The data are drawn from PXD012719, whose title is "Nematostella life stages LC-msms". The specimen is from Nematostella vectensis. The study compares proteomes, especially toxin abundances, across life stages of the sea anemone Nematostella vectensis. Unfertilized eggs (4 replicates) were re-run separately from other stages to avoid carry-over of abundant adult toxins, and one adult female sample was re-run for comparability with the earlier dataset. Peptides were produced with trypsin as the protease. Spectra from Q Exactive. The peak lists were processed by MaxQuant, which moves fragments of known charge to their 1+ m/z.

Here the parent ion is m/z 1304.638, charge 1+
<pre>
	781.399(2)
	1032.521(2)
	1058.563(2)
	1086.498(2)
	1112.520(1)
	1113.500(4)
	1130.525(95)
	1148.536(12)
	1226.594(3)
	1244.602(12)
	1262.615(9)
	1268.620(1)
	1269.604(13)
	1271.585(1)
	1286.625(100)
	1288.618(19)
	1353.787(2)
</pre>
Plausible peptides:
- RYTVFNSFDR (very likely)
Modified residues: none
Elemental formula: C59H85N17O17
Calculated mass: 1303.6309 Da
Share of listed intensity explained: 76%
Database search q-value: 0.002
Measured neutral mass: 1303.631 Da
Order not fixed by the main ion series: Y2-N6, S7-D9
Labelled peaks: b_6 = 781.399, b_9-18 = 1112.520, b_9-17 = 1113.500, b_9 = 1130.525, y_9 = 1148.536, p-18 = 1286.625